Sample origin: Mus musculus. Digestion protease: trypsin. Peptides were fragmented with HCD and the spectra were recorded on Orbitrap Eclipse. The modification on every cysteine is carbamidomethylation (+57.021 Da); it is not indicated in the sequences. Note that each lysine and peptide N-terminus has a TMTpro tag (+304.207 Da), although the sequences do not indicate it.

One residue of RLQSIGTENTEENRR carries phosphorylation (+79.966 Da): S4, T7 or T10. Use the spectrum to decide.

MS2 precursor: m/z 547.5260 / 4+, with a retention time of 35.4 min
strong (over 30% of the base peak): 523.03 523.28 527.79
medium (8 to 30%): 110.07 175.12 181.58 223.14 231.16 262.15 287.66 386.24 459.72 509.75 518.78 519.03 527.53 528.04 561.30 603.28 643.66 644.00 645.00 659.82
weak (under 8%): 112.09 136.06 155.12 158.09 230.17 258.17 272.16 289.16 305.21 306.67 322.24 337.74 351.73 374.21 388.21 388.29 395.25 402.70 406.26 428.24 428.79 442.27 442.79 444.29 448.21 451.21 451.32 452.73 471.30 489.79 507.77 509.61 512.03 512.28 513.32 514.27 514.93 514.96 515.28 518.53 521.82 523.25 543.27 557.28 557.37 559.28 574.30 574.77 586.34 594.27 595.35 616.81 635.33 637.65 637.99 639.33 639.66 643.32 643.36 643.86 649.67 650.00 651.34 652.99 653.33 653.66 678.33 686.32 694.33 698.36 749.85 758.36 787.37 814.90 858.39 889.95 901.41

The modified residue is S4: RLQS(ph)IGTENTEENRR. Localization to S4 is in line with y9^2 at 574.77, y10^2 at 603.28 and y11^2 at 659.82; localization to T7 is not. What is seen for y7^2 at 459.72, y10^2 at 603.28 and y11^2 at 659.82 fits S4 and does not fit T10.

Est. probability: 0.99
Explained peaks: y1 175.12; y3^2 223.14; y4 574.30; y4^2 287.66; y6^2 402.70; y7^2 459.72; y9^2 574.77; y10^2 603.28; y11^2 659.82; b1^2 231.16; b3^2 351.73; b8^2 635.33; y1-NH3 158.09; y3-NH3 428.24; y4-NH3 557.28; y5-NH3 686.32; y6-NH3 787.37; y7-NH3 901.41; y7-NH3^2 451.21; y10-H2O^2 594.27; y12-H3PO4^2 694.33; y13-H3PO4^2 758.36; y14-H3PO4^2 814.90; b2-NH3 557.37; b4-H3PO4^2 386.24; b5-H3PO4^2 442.79; b6-H3PO4^2 471.30; b7-H3PO4^2 521.82; b8-H3PO4^2 586.34; b9-H3PO4^2 643.36; precursor-H3PO4^4 523.03; precursor-NH3^4 543.27; imm(R-NH3) 112.09; whole tag 305.21; precursor-H3PO4^4 iso1 523.28; b9-H3PO4^2 iso1 643.86